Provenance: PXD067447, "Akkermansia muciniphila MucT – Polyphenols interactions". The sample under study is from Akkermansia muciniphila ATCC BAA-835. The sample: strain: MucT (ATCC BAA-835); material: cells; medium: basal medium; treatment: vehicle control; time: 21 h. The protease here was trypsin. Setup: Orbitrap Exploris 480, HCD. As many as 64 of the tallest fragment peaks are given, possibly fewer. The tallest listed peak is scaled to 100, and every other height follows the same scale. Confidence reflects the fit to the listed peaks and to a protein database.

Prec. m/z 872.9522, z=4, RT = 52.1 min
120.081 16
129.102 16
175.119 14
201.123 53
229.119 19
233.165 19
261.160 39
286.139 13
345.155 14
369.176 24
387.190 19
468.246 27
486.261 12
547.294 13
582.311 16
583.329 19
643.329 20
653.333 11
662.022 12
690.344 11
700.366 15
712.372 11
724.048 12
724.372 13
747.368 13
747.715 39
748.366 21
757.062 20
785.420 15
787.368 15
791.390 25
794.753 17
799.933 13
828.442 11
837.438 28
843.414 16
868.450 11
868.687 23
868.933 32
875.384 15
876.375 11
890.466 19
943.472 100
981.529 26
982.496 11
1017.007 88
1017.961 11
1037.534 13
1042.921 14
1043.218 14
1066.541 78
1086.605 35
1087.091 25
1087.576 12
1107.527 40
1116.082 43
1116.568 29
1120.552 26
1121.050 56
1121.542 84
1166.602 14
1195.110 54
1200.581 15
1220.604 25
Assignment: FRPEERELLDVTLGKAEDAVLYTMEHGITR
Confidence: very likely
Modified residues: none; Formula: C153H246N42O49S; Calculated mass: 3487.7770 Da; Share of listed intensity explained: 20%; Cleavages seen: 12 of 29; Neutral mass: 3487.780 Da
What each peak is: F immonium (120.081); y1+ (175.119); y5+ (583.329); b10++ (643.329); b17+++ (662.022); b18+++ (700.366); y6+ (712.372); b19+++ (724.048); b20+++ (757.062); b21+++ (794.753); b13++ (799.933); b14++ (828.442); y7+ (843.414); parent-H2O++++ (868.450); parent-NH3++++ (868.687); parent-NH3++++ 13C (868.933); y9+ (1107.527); y10+ (1220.604)
Probable co-eluting peptide: DIGTVVFPDTPFKYFVTASEEVR, 3+, precursor 873.11. Ions: b2+ (229.119); b3+ (286.139); b4+ (387.190); y6+ (690.344); y7+ (791.390)